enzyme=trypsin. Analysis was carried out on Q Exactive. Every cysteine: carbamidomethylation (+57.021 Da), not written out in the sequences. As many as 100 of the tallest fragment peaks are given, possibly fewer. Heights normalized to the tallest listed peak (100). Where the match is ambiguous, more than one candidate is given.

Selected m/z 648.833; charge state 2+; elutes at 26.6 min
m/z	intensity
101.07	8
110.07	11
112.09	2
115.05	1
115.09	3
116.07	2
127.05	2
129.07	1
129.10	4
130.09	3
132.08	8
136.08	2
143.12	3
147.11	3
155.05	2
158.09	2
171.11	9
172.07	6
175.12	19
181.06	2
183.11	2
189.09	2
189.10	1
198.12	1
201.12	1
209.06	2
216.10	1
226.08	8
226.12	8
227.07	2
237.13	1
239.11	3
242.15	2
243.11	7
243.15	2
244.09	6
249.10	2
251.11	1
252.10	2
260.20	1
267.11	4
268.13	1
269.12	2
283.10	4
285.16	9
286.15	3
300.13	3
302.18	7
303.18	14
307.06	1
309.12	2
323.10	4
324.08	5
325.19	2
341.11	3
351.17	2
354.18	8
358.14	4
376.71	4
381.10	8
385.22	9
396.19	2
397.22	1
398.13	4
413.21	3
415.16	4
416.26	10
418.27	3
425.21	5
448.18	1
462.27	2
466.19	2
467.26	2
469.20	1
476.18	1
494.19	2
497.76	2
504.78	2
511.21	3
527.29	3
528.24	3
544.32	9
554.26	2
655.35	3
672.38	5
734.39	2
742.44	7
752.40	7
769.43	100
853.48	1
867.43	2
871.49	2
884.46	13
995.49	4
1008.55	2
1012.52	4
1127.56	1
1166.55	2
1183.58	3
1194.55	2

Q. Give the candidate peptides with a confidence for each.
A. LGNQDPQQLQR
Assignment confidence: fairly confident, 90%
Runners-up: n/a

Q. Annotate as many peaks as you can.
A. 101.07: immonium Q; 112.09: immonium R-NH3; 143.12: a(2); 158.09: y(1)-NH3; 171.11: b(2); 172.07: int GN; 175.12: y(1); 198.12: int PQ-CO; 216.10: int QD-CO; 226.12: int PQ; 242.15: int QL; 243.11: int NQ; 244.09: int QD; 268.13: b(3)-NH3; 285.16: b(3); 286.15: y(2)-NH3; 300.13: int GNQ; 303.18: y(2); 354.18: int PQQ; 358.14: int NQD; 376.71: y(6)-NH3^2+; 385.22: y(6)^2+; 396.19: b(4)-NH3; 413.21: b(4); 415.16: int GNQD; 416.26: y(3); 467.26: int PQQL; 469.20: int QDPQ; 497.76: y(8)-H2O^2+; 511.21: b(5)-NH3; 527.29: y(4)-NH3; 528.24: b(5); 544.32: y(4); 655.35: y(5)-NH3; 672.38: y(5); 752.40: y(6)-NH3; 769.43: y(6); 867.43: y(7)-NH3; 884.46: y(7); 995.49: y(8)-NH3; 1012.52: y(8); 1166.55: y(10)-NH3; 1183.58: y(10)

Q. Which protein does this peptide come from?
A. DUF1400 domain-containing protein (Synpcc7942_2609, Q31JY0), residues 63 to 73.

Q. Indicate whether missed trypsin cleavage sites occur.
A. Missed cleavages: none.

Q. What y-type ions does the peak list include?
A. y1, y2, y3, y4, y5, y6, y7, y8 and y10.

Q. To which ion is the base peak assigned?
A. What appears at m/z 769.43 is y(6), namely the last 6 residues (PQQLQR), charge 1+.